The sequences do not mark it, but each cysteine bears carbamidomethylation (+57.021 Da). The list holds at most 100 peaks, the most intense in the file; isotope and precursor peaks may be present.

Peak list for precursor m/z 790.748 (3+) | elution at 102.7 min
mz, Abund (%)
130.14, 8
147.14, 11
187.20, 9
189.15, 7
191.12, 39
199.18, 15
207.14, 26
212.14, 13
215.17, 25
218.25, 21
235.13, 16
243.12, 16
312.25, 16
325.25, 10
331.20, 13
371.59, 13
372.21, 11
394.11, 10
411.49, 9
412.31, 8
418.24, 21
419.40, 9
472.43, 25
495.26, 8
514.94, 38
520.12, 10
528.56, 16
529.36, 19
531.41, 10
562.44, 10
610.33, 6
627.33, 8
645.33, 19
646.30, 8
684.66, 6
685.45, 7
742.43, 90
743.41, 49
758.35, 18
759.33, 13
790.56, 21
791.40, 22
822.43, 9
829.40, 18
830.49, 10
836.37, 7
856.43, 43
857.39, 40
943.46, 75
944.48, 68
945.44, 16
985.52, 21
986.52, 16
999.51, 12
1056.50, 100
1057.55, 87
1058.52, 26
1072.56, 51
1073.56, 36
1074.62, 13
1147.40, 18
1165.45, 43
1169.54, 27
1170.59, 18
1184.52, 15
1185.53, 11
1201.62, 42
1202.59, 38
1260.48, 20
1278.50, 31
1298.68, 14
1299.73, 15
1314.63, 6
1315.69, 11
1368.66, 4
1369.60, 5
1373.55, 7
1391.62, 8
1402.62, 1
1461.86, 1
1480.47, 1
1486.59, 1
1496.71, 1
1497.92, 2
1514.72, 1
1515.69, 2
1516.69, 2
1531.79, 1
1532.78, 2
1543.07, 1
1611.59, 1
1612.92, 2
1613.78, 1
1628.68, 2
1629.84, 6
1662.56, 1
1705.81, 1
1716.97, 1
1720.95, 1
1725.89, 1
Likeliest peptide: SFVSSHIANILESENPNLSIAK
ID confidence: almost certain, 99%
PTMs: none; Formula: C104H168N28O35; Theoretical neutral mass: 2369.2227 Da; Share of listed intensity explained: 52%; Backbone bonds with an ion: 15 of 21; Protein: Apolipoprotein B-100 (apoba, A0A8N7T7N7); Observed mass: 2369.222 Da; Order not fixed by the main ion series: S1-F2, V3-I7, P16-N17
Fragment annotation: 130.14 is y1-NH3+, 147.14 is y1+, 207.14 is a2+, 218.25 is y2+, 235.13 is b2+, 331.20 is y3+, 418.24 is y4+, 472.43 is b9++, 531.41 is y5+, 627.33 is y6-H2O+ or b6-H2O+, 645.33 is y6+ or b6+, 742.43 is y7+, 743.41 is y7+ isotope, 758.35 is b7+, 829.40 is b8+, 830.49 is b8+ isotope, 856.43 is y8+, 943.46 is b9+, 985.52 is y9+, 986.52 is y9+ isotope, 1056.50 is b10+, 1072.56 is y10+, 1073.56 is y10+ isotope, 1169.54 is b11+, 1170.59 is b11+ isotope, 1184.52 is y11-NH3+, 1185.53 is y11-NH3+ isotope, 1201.62 is y11+, 1202.59 is y11+ isotope, 1298.68 is b12+, 1299.73 is b12+ isotope, 1314.63 is y12+, 1368.66 is b13-NH3+, 1514.72 is b14+, 1612.92 is y15+, 1613.78 is y15+ isotope, 1628.68 is b15+

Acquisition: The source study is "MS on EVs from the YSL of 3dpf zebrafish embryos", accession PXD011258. Origin (species): Danio rerio. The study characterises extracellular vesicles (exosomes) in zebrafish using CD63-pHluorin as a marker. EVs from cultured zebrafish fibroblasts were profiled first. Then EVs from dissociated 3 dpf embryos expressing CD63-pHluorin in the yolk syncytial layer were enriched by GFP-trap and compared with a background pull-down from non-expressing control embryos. Conditions of this sample: material: extracellular vesicles. Proteolytic enzyme: trypsin. Tandem mass spectra were obtained on LTQ Orbitrap by means of HCD fragmentation. Fragments were measured at unit resolution, so match them within 0.5 m/z.